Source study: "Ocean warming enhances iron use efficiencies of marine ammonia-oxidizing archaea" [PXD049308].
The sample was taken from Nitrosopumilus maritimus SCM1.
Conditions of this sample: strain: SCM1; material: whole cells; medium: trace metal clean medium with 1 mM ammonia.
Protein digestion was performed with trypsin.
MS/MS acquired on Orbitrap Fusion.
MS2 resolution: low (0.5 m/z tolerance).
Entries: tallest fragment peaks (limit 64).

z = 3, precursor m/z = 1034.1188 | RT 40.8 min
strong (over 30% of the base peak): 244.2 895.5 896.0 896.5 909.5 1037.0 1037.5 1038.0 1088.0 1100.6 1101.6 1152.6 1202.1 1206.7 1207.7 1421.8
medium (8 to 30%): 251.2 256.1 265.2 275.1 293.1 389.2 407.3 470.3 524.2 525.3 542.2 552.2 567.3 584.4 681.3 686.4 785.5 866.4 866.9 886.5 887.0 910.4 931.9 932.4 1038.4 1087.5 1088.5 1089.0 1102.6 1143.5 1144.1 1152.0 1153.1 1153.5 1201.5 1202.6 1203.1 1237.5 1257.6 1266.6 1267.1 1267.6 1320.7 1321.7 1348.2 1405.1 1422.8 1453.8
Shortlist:
- EYGGYEVETPIMYDSEHPSMVSYFNR [0.99]
Formula: C138H194N32O46S2
Calculated monoisotopic mass: 3099.3266 Da
Precursor error: +2.6 ppm
Matched intensity: 24%
Protein: Threonine--tRNA ligase (thrS, A9A2B1)
Species: Nitrosopumilus maritimus
Measured neutral mass: 3099.335 Da
Residues the ladder does not order: E1-Y2, Y5-E6, P10-I11, Y13-D14, S15-E16, P18-M20, S22-R26
Fragment ions:
265.2: a2
275.1: b2-18
293.1: b2
389.2: b4-18
407.3: b4
552.2: b5-18
681.3: b6-18
686.4: y5
785.5: y6
866.4: y14^2
931.9: y15^2
1037.0: y17^2
1087.5: y18^2
1100.6: y9
1101.6: y9+i
1152.0: y19^2
1201.5: y20^2
1237.5: y10
1405.1: y24^2
1453.8: y12